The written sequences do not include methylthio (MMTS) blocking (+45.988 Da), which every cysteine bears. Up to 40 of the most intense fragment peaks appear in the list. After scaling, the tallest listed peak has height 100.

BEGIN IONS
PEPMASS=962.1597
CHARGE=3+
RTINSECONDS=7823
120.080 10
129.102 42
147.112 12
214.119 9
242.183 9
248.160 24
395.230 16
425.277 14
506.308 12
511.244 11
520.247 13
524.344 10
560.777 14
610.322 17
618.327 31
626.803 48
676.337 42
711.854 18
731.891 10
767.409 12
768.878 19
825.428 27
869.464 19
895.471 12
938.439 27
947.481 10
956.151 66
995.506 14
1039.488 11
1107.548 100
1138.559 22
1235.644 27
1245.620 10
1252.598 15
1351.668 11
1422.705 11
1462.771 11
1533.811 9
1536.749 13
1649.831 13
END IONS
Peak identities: 147.112 = y1 +K; 248.160 = y2 +T; 395.230 = y3 +F; 610.322 = y5 +SQ; 895.471 = y7 +WV; 1107.548 = y9 +PD; 1235.644 = y10 +K; 618.327 = y10^2+; 1462.771 = y12 +NI; 731.891 = y12^2+; 1533.811 = y13 +A; 767.409 = y13^2+; 869.464 = y22^3+; 938.439 = b7; 1039.488 = b8 +T; 520.247 = b8^2+; 1138.559 = b9 +V; 1252.598 = b10 +N; 626.803 = b10^2+; 1351.668 = b11 +V; 676.337 = b11^2+; 1422.705 = b12 +A; 711.854 = b12^2+; 1536.749 = b13 +N; 768.878 = b13^2+; 1649.831 = b14 +I; 995.506 = b17^2+ +KPD; 1245.620 = b21^2+; 129.102 = y1-18; 511.244 = b8-18^2+; 560.777 = b9-18^2+; 956.151 = parent-18^3+; 214.119 = VN internal; 120.080 = imm F
First choice: YDRDQFITVNVANIKPDWVSQFTK (prob. 99%)
Elemental formula: C132H198N34O39
Precursor error: +0.6 ppm
Explained intensity: 90%

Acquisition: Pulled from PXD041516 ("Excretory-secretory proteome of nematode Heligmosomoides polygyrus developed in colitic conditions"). The sample comes from Heligmosomoides polygyrus bakeri. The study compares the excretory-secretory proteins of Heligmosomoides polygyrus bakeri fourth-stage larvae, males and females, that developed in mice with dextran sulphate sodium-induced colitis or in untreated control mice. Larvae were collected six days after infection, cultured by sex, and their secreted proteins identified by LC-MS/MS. Peptides were produced with trypsin as the protease. The mass spectrometer was LTQ Orbitrap Elite.